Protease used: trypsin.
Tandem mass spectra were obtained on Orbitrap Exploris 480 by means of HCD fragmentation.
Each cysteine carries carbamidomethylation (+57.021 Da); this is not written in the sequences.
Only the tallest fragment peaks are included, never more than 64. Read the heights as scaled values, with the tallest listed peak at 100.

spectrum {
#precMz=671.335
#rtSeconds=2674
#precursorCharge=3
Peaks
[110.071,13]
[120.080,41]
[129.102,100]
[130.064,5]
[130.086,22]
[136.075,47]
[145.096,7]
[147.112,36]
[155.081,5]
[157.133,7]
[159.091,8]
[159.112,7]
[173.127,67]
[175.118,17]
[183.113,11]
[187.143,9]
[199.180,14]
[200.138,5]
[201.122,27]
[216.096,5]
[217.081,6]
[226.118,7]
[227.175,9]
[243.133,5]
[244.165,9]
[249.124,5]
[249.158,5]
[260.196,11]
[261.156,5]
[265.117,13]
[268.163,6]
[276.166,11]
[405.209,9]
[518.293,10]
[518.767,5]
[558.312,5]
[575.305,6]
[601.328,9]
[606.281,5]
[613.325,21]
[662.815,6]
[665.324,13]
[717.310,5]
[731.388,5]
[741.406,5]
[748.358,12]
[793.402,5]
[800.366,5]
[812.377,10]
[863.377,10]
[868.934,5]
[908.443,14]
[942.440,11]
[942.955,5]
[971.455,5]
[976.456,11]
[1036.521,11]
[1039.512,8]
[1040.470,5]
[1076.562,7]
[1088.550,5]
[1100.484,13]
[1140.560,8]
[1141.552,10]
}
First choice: KFNSEQEIKDEVSSMLK
Estimated probability: 99%
Mods: none | Elemental formula: C86H142N22O31S | Explained intensity: 40% | Cleavages seen: 9 of 16 | Observed mass: 2010.983 Da | Order taken from the database: N3-E5, Q6-E7, E11-M15
Peak identities: y1 (147.112); y2 (260.196); y7 (793.402); y8 (908.443); y9 (1036.521); y9 2+ (518.767); y10 2+ (575.305); y15 2+ (868.934); y16 2+ (942.440); b2 (276.166); b5 (606.281); b7 (863.377); b8 (976.456); y1-H2O (129.102); y1-NH3 (130.086); b6-NH3 (717.310); precursor-H2O 3+ (665.324); imm(F) (120.080)